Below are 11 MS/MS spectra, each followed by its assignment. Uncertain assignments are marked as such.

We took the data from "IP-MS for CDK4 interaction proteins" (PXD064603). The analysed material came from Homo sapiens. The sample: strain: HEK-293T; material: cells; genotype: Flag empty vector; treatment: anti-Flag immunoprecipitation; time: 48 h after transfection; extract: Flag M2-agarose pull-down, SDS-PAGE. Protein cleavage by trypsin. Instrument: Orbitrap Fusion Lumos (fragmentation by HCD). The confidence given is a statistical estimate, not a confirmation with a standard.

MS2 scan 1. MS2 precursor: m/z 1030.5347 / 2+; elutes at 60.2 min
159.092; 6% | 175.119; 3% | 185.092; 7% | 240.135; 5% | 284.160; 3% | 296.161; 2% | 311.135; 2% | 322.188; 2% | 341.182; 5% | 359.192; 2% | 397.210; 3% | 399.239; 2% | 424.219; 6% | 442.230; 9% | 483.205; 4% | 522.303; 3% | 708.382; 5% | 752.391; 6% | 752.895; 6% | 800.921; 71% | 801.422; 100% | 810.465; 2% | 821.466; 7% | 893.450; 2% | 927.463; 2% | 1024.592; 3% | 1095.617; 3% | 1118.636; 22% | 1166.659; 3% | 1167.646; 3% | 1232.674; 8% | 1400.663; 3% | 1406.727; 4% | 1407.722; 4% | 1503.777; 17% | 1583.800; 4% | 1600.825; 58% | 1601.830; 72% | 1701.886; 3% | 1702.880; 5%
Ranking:
- GSLTTPPC(pam)NPTVLWTVFR (confidence 0.90)
Labelled peaks:
* 801.422 = y(13)^2 13C
* 1601.830 = y(13) 13C
* 800.921 = y(13)^2
* 1600.825 = y(13)
* 1118.636 = y(9)
* 1503.777 = y(12)
* 442.230 = b(5)-18
* 1232.674 = y(10)
* 821.466 = y(6)
* 159.092 = imm W
* 752.895 = y(12)^2 13C
* 752.391 = y(12)^2
* 341.182 = b(4)-18
* 708.382 = y(5)
* 240.135 = b(3)-18
* 1702.880 = y(14) 13C
* 1407.722 = y(11) 13C
* 1583.800 = y(13)-17
* 1406.727 = y(11)
* 483.205 = PPC(pam)N internal
* 175.119 = y(1)
* 1701.886 = y(14)
* 522.303 = y(4)
* 397.210 = TTPP internal
* 893.450 = y(15)-17^2
* 399.239 = VLW internal
* 322.188 = y(2)
* 296.161 = TPP internal
* 359.192 = b(4)

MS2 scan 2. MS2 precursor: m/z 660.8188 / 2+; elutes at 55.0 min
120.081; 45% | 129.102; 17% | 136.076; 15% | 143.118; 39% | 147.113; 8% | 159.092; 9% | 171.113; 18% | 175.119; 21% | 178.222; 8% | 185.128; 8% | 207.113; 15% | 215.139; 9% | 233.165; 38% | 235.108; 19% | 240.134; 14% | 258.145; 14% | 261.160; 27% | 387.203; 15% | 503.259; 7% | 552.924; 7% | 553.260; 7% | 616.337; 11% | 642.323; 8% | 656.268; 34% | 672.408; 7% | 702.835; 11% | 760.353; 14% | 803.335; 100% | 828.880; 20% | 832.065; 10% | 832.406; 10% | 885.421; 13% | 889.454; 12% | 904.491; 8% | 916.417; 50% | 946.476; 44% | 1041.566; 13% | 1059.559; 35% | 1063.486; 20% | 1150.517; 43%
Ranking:
- GISFIFC(pam)C(cam)FR (confidence 0.60)
Labelled peaks:
* 803.335 = y(5)
* 916.417 = y(6)
* 120.081 = imm F
* 1150.517 = y(8)
* 143.118 = a(2)
* 233.165 = FI-28 internal
* 656.268 = y(4)
* 261.160 = FI internal
* 175.119 = y(1)
* 1063.486 = y(7)
* 235.108 = SF internal
* 171.113 = b(2)
* 207.113 = SF-28 internal
* 387.203 = b(4)-18
* 258.145 = b(3)
* 240.134 = b(3)-18

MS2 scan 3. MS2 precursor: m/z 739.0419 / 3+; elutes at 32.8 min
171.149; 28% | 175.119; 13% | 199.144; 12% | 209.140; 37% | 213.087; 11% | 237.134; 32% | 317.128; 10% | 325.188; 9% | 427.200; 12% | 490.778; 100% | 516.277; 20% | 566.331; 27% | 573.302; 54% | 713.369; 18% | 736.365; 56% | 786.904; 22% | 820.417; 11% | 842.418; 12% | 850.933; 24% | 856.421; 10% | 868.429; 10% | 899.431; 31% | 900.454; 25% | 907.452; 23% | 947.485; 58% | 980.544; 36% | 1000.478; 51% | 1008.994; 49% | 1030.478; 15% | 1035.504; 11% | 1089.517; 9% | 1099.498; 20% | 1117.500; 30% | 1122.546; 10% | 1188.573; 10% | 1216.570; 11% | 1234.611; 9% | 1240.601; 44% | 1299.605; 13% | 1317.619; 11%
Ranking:
- VVGC(cam)VQFTTAGDPAPC(cam)R(me)PLR (confidence 0.35)
Labelled peaks:
* 490.778 = y(8)^2
* 1000.478 = y(18)-17^2
* 1008.994 = y(18)^2
* 980.544 = y(8)
* 171.149 = a(2)
* 850.933 = y(15)^2
* 786.904 = y(14)^2
* 713.369 = y(13)^2
* 175.119 = y(1)
* 199.144 = b(2)
* 842.418 = y(15)-17^2
* 317.128 = VGC(cam) internal

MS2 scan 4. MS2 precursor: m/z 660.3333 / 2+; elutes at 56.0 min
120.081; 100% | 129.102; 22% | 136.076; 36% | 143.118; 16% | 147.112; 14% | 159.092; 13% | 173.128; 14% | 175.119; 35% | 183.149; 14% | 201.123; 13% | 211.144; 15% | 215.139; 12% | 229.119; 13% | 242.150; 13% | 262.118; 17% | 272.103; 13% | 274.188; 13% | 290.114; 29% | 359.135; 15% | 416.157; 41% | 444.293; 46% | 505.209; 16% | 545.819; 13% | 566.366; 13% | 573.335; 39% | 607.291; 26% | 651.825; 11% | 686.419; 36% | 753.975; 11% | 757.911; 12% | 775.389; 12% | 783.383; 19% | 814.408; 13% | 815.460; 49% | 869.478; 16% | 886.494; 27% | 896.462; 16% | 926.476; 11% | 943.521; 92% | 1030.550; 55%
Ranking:
- (fo)-NFSGAELEGLVR (confidence 0.90)
Labelled peaks:
* 120.081 = imm F
* 943.521 = y(9)
* 1030.550 = y(10)
* 815.460 = y(7)
* 444.293 = y(4)
* 416.157 = b(4)-18
* 573.335 = y(5)
* 686.419 = y(6)
* 175.119 = y(1)
* 290.114 = b(2)
* 886.494 = y(8)
* 262.118 = a(2)
* 505.209 = b(5)
* 869.478 = y(8)-17
* 359.135 = b(3)-18
* 272.103 = b(2)-18
* 274.188 = y(2)
* 651.825 = parent-17^2

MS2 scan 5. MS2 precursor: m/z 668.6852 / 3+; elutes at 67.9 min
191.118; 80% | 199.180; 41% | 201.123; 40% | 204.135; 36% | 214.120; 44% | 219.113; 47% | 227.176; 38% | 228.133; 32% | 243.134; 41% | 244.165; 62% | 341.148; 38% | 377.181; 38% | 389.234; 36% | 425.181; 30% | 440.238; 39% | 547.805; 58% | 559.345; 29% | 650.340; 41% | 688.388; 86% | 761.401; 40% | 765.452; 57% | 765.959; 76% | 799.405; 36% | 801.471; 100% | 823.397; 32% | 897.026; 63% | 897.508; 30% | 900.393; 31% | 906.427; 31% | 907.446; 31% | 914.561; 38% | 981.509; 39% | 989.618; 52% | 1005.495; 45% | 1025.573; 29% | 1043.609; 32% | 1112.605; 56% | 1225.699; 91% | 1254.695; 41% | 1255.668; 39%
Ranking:
- AFMTADLPNELIELLE(cam)K (confidence 0.30)
Labelled peaks:
* 801.471 = y(6)
* 688.388 = y(5)
* 191.118 = a(2)
* 219.113 = b(2)
* 1254.695 = y(10)
* 914.561 = y(7)
* 341.148 = PNE internal
* 1043.609 = y(8)
* 559.345 = y(4)

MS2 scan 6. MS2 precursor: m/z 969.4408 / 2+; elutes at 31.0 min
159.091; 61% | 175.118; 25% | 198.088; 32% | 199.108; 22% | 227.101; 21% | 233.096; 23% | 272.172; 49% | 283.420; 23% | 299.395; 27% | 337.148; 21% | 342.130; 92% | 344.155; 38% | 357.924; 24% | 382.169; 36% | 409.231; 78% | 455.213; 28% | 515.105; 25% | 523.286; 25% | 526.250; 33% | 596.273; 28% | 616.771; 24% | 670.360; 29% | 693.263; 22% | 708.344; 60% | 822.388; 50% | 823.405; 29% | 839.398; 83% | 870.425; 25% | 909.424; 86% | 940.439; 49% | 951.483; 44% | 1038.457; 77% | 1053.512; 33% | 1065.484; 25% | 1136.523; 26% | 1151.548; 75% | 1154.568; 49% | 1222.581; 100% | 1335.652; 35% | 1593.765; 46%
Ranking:
- EMPEDLALESNPSDHPR selected as M+1 (confidence 0.99)
Labelled peaks:
* 1222.581 = y(11)
* 342.130 = PED internal
* 909.424 = y(8)
* 409.231 = y(3)
* 1038.457 = y(9)
* 1151.548 = y(10)
* 708.344 = y(6)
* 822.388 = y(7)
* 272.172 = y(2)
* 1335.652 = y(12)
* 526.250 = PEDLA internal
* 455.213 = y(8)^2
* 175.118 = y(1)
* 233.096 = a(2)
* 199.108 = PE-28 internal
* 227.101 = PE internal

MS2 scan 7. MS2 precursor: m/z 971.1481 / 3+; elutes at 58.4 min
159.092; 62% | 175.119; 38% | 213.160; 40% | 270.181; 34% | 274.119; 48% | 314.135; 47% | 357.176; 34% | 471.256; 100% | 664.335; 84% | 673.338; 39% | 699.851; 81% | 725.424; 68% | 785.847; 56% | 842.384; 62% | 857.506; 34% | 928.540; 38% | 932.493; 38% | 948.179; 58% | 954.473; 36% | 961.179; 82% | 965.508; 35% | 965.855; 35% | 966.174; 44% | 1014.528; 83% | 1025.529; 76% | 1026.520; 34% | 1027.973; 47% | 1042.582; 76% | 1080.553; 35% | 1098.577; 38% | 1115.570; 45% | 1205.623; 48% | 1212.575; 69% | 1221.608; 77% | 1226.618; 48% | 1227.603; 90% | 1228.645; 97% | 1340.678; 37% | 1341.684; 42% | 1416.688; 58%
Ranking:
- KNLDPFNEHTDEELWNALQEVQLK selected as M+1 (confidence 0.75)
- KNLDPFN(deam)EHTDEELWNALQEVQLK (confidence 0.10)
Deamidation and a 13C precursor both add about 1 Da.
Labelled peaks, assuming the first:
* 471.256 = b(4)
* 1228.645 = y(10)
* 1042.582 = y(9)
* 1212.575 = b(20)^2
* 159.092 = imm W
* 928.540 = y(8)
* 357.176 = QEV internal
* 857.506 = y(7)

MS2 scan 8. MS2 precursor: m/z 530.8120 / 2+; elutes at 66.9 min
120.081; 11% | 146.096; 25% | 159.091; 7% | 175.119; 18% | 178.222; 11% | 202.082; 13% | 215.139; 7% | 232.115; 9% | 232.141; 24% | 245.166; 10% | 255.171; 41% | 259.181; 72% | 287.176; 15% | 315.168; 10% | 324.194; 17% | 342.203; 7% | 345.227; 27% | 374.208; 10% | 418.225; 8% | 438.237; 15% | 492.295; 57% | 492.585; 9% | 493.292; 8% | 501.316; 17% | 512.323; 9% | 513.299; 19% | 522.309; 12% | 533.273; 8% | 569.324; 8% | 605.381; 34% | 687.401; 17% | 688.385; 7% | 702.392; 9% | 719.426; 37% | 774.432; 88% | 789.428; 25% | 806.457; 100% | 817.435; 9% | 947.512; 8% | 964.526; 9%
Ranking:
- (fo)-IISNLFLGR (confidence 0.90)
Labelled peaks:
* 806.457 = y(7)
* 492.295 = y(4)
* 255.171 = b(2)
* 719.426 = y(6)
* 605.381 = y(5)
* 345.227 = y(3)
* 789.428 = y(7)-17
* 232.141 = y(2)
* 175.119 = y(1)
* 324.194 = b(3)-18
* 438.237 = b(4)-18
* 202.082 = SN internal
* 120.081 = imm F
* 315.168 = ISN internal
* 702.392 = y(6)-17
* 569.324 = b(5)
* 342.203 = b(3)

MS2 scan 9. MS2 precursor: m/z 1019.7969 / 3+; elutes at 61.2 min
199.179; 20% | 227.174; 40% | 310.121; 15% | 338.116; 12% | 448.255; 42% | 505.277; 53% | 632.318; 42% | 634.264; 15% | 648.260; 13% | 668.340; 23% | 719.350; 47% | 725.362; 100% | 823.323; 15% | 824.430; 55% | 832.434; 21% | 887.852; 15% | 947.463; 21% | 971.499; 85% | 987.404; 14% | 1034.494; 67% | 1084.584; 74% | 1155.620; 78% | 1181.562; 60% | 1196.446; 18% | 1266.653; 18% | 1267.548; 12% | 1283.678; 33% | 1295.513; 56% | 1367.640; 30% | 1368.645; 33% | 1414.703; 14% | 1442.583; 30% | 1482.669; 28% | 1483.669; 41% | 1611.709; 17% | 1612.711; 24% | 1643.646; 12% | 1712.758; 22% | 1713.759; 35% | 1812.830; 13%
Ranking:
- YC(pam)GSGFHGSDNVFSNMQALFVGYGPGFK (confidence 0.70)
Labelled peaks:
* 725.362 = y(7)
* 971.499 = y(9)
* 1155.620 = y(11)
* 1084.584 = y(10)
* 1295.513 = b(12)
* 824.430 = y(8)
* 505.277 = y(5)
* 448.255 = y(4)
* 1283.678 = y(12)
* 1442.583 = b(13)
* 668.340 = y(6)
* 1196.446 = b(11)
* 1266.653 = y(12)-17
* 823.323 = b(7)
* 310.121 = a(2)
* 887.852 = b(16)^2
* 987.404 = b(18)^2
* 648.260 = b(12)^2
* 1643.646 = b(15)
* 338.116 = b(2)

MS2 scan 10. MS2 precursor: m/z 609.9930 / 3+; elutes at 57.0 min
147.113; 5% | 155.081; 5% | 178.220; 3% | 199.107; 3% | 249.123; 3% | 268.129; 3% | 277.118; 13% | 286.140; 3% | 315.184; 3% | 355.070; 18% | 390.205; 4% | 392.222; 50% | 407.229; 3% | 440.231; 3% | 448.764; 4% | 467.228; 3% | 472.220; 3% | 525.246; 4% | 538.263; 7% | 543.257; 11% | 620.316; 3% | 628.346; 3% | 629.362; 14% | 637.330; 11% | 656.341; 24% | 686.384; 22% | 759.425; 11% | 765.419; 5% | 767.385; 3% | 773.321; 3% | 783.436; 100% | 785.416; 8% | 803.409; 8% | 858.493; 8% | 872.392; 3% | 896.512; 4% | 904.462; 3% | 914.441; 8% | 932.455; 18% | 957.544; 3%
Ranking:
- PTSWALFELPGPSQAVK (confidence 0.99)
Labelled peaks:
* 783.436 = y(8)
* 392.222 = y(8)^2
* 656.341 = b(6)
* 686.384 = y(7)
* 932.455 = b(8)
* 629.362 = y(6)
* 277.118 = FE internal
* 543.257 = b(5)
* 803.409 = b(7)
* 914.441 = b(8)-18
* 538.263 = PGPSQA internal
* 147.113 = y(1)
* 765.419 = y(8)-18
* 155.081 = PG internal
* 525.246 = b(5)-18
* 448.764 = y(9)^2
* 390.205 = LFE internal
* 268.129 = b(3)-18
* 472.220 = b(4)
* 904.462 = a(8)
* 628.346 = a(6)
* 315.184 = y(6)^2
* 286.140 = b(3)
* 467.228 = PGPSQ internal
* 249.123 = FE-28 internal
* 199.107 = b(2)

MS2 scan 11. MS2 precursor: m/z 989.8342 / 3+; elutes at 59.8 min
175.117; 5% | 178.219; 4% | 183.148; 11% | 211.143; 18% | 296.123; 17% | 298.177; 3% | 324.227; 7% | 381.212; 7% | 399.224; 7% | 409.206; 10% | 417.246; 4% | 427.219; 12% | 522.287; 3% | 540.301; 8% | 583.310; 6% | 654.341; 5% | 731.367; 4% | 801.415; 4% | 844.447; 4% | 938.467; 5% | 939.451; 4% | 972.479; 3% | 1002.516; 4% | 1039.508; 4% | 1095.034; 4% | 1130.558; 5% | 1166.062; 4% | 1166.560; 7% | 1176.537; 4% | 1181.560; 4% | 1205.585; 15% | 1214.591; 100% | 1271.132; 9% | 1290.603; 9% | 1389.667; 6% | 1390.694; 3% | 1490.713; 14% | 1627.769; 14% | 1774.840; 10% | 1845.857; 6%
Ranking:
- ESPLLPAATELAFHTVNC(pam)SALNAEELR (confidence 0.75)
Labelled peaks:
* 1214.591 = y(22)^2
* 211.143 = PL internal
* 296.123 = b(3)-18
* 1205.585 = y(22)-18^2
* 1490.713 = y(13)
* 1627.769 = y(14)
* 427.219 = b(4)
* 183.148 = PL-28 internal
* 1774.840 = y(15)
* 409.206 = b(4)-18
* 1290.603 = y(11)
* 1271.132 = y(23)^2
* 540.301 = b(5)
* 324.227 = PLL internal
* 399.224 = a(4)
* 1166.560 = y(21)^2 13C
* 1389.667 = y(12)
* 1845.857 = y(16)
* 1130.558 = y(20)^2
* 175.117 = y(1)
* 1002.516 = y(9)
* 844.447 = y(7)
* 731.367 = y(6)
* 1095.034 = y(19)^2
* 1166.062 = y(21)^2
* 417.246 = y(3)
* 522.287 = b(5)-18